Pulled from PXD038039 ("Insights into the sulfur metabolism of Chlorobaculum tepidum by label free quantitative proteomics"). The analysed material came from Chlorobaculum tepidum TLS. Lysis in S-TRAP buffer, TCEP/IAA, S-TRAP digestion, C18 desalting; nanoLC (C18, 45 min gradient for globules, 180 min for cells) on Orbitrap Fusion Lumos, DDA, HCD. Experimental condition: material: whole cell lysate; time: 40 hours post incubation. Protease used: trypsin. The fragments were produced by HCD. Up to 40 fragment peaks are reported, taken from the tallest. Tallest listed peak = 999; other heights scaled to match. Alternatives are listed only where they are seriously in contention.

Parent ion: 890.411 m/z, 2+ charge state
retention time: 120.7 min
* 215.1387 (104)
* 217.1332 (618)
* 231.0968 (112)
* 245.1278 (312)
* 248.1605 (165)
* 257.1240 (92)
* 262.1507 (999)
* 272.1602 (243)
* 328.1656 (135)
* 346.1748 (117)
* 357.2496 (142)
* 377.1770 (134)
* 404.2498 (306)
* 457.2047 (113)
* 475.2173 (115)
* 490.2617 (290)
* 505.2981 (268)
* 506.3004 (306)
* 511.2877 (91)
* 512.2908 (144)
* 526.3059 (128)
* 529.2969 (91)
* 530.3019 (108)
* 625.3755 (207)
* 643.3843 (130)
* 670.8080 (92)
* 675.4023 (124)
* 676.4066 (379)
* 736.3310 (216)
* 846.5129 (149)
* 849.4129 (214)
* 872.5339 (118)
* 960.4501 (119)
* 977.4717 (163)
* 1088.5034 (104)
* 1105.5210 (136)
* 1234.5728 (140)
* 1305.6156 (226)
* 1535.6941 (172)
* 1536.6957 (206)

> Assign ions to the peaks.
217.1332 is a2 | 231.0968 is int(TE) | 245.1278 is b2 | 257.1240 is int(QQ) | 262.1507 is y2 | 328.1656 is b3-18 | 346.1748 is b3 | 377.1770 is y3 | 457.2047 is b4-18 | 475.2173 is b4 | 490.2617 is y4 | 736.3310 is y6 | 849.4129 is y7 | 960.4501 is y8-17 | 977.4717 is y8 | 1088.5034 is y9-17 | 1105.5210 is y9 | 1234.5728 is y10 | 1305.6156 is y11 | 1535.6941 is y13 | 1536.6957 is y13 isotope

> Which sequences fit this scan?
PFTEAEQQIMDIDSR
Estimated probability: 0.99